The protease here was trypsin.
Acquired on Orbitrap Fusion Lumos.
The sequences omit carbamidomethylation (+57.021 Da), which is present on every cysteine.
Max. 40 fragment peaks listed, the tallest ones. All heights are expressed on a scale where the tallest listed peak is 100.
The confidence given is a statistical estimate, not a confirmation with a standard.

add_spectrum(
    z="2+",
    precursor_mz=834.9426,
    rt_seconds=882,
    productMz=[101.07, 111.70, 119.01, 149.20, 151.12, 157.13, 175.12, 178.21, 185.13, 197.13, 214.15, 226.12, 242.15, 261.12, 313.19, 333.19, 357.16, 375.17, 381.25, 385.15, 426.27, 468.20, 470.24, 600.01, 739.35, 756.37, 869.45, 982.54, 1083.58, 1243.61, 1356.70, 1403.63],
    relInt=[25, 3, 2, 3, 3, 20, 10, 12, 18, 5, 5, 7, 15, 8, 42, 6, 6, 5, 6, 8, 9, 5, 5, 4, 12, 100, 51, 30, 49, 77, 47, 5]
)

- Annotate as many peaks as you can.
  101.07: imm Q, 157.13: a2, 175.12: y1, 185.13: b2, 214.15: internal LQ-CO, 242.15: internal LQ, 261.12: internal PY, 313.19: b3, 333.19: y3, 357.16: internal LCT-H2O, 375.17: internal LCT, 426.27: b4, 739.35: y6-NH3, 756.37: y6, 869.45: y7, 982.54: y8, 1083.58: y9, 1243.61: y10, 1356.70: y11

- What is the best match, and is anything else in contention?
  ALQLCTLLPYYSAR
Confidence: 0.99
Not ruled out: none close

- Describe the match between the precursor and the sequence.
  The theoretical m/z is 834.9425, which gives an error of +0.1 ppm.

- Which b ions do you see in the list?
  b2, b3 and b4.

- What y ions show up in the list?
  y1, y3, y6, y7, y8, y9, y10 and y11.

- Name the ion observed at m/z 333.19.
  Ion: y3. m/z: 333.19. Corresponds to the last 3 residues (SAR), charge 1+.